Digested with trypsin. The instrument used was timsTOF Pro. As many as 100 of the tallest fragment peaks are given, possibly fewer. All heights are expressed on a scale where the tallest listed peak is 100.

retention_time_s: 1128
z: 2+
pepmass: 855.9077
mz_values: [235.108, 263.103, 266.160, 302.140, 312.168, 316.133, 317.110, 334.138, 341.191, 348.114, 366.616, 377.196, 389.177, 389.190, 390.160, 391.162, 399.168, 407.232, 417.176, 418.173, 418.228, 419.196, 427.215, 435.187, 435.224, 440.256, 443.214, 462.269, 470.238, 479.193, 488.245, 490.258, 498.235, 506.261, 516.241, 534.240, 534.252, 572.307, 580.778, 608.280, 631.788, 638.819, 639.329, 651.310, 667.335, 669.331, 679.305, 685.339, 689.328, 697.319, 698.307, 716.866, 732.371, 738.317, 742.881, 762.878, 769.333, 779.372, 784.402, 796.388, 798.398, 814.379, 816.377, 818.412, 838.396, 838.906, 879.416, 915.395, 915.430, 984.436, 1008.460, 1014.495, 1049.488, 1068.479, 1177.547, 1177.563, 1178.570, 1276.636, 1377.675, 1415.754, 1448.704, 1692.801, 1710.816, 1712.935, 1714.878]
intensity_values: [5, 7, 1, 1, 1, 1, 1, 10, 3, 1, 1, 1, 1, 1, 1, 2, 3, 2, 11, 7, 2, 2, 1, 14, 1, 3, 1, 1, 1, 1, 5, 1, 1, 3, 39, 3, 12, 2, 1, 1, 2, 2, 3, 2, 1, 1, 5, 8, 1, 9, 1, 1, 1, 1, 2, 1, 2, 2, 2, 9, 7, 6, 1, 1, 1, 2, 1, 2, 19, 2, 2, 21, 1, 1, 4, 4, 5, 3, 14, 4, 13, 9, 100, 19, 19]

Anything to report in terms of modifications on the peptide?
Yes, the peptide bears deamidation on N1.

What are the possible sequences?
N[+0.9840]FATVYVTENMVGHK, probability 0.99

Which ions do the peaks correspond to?
341.191 y(3) | 440.256 y(4) | 685.339 y(6) | 814.379 y(7) | 915.430 y(8) | 1014.495 y(9) | 1177.563 y(10) | 1276.636 y(11) | 638.819 y(11)(2+) | 1377.675 y(12) | 689.328 y(12)(2+) | 1448.704 y(13) | 798.398 y(14)(2+) | 263.103 b(2) | 334.138 b(3) | 435.187 b(4) | 534.252 b(5) | 697.319 b(6) | 796.388 b(7) | 266.160 y(2)-18 | 580.778 y(10)-17(2+) | 316.133 b(3)-18 | 317.110 b(3)-17 | 417.176 b(4)-18 | 516.241 b(5)-18 | 679.305 b(6)-18 | 779.372 b(7)-17 | 879.416 b(8)-18 | 1008.460 b(9)-18 | 235.108 a(2) | 506.261 a(5) | 1710.816 precursor | 435.224 internal ATVY | 1178.570 y(10) isotope

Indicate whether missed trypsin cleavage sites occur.
No.

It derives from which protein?
Small ribosomal subunit protein uS19 (rpsS, B2UMT6), residues 56 to 70.

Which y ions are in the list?
y3, y4, y6, y7, y8, y9, y10, y11, y12, y13 and y14.

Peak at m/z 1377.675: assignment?
m/z 1377.675 is labelled y(12), which refers to the last 12 residues (TVYVTENMVGHK), charge 1+.